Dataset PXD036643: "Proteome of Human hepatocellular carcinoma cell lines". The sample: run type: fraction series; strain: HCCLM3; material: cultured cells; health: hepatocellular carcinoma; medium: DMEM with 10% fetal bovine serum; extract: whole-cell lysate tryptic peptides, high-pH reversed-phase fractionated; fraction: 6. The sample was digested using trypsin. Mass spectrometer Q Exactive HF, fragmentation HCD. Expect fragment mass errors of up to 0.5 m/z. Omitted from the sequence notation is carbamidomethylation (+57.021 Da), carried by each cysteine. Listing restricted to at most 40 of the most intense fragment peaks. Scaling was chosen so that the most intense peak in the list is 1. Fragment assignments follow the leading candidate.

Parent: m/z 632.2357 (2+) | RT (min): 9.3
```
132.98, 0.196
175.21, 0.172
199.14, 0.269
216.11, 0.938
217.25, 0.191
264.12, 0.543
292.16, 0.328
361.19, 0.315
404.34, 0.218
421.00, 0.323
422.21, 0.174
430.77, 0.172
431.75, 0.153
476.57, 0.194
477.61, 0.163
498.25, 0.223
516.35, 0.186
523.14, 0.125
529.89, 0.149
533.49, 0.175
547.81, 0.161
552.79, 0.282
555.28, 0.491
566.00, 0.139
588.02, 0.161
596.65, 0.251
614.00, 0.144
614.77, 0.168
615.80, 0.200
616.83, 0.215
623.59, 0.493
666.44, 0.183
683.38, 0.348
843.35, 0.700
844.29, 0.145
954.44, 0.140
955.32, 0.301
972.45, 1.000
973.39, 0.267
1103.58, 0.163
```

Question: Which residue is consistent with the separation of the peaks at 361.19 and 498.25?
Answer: For a gap of 137.06, the match is histidine (H), with residue mass 137.06.

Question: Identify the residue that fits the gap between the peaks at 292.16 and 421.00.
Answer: The gap comes to 128.84. The residue that fits is glutamate (E), residue mass 129.04.

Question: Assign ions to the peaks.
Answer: 132.98 (a_1), 175.21 (y_1), 264.12 (a_2), 292.16 (b_2), 361.19 (y_3), 421.00 (b_3), 498.25 (y_4), 555.28 (y_5), 623.59 (prec-H2O 2+), 683.38 (y_6), 843.35 (y_7), 844.29 (y_7 isotope), 954.44 (y_8-H2O), 972.45 (y_8), 973.39 (y_8 isotope), 1103.58 (y_9)

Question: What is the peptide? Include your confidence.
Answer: CMECQGHGER, 0.99

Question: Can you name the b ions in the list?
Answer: b2 and b3.